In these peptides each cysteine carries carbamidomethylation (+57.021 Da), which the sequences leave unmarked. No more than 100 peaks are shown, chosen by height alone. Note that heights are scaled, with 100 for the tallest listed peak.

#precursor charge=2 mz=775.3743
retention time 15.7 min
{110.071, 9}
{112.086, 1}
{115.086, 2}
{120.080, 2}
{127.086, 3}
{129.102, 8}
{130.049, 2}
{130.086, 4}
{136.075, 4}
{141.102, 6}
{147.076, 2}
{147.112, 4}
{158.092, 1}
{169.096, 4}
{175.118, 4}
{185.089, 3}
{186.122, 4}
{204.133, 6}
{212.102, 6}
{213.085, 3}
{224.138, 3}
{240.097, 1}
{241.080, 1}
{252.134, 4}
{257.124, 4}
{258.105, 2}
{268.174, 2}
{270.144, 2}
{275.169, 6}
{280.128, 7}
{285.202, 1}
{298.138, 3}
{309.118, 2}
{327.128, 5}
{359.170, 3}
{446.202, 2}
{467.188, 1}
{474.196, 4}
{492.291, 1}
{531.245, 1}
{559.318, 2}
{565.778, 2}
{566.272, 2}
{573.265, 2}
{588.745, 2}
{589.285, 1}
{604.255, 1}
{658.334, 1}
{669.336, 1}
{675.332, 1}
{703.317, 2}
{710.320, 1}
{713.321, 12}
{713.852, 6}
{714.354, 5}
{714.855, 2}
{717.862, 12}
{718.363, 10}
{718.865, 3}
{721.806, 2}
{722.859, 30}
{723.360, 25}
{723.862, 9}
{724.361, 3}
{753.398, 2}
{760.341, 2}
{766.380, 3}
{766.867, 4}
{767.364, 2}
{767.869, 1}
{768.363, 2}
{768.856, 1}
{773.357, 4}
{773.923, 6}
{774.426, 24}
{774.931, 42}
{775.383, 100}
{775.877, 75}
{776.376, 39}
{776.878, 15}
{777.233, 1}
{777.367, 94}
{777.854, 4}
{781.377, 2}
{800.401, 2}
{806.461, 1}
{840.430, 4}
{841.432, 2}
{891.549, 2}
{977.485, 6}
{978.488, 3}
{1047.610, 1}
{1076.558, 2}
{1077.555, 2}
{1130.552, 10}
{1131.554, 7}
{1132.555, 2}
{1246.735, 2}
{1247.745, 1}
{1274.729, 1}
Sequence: DPNFVHSGHGGAVAGK
Conf.: confident, 99%
Modified residues: none
Formula: C67H100N22O21
Monoisotopic mass: 1548.7433 Da
Error: -6.0 ppm
Share of listed intensity explained: 17%
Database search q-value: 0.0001
Residues whose order the peaks leave open: G8-H9, G10-V13
Matched peaks: 717.862 -> y15^2+, 718.363 -> y15^2+ isotope, 110.071 -> immonium H, 129.102 -> y1-18, 977.485 -> y11, 204.133 -> y2, 275.169 -> y3, 327.128 -> b3, 147.112 -> y1, 766.867 -> precursor-17^2+, 474.196 -> b4, 186.122 -> y2-18, 130.086 -> y1-17, 840.430 -> y10, 766.380 -> precursor-18^2+, 185.089 -> a2, 213.085 -> b2, 359.170 -> int. PNF, 978.488 -> y11 isotope, 718.865 -> y15^2+ 2nd isotope, 446.202 -> a4, 120.080 -> immonium F, 573.265 -> b5, 1076.558 -> y12, 559.318 -> y7, 767.364 -> precursor-17^2+ isotope, 753.398 -> y9, 309.118 -> b3-18, 841.432 -> y10 isotope, 1077.555 -> y12 isotope, 767.869 -> precursor-17^2+ 2nd isotope, 710.320 -> b6, 669.336 -> y14^2+

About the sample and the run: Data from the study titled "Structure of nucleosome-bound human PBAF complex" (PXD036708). The material is from Homo sapiens. The sample: strain: Expi293F; material: purified recombinant PBAF complex bound to acetylated nucleosome; treatment: DSS cross-linking with ADP-BeF3. Proteolysis: trypsin. Instrument used: Q Exactive. Fragmentation used: HCD.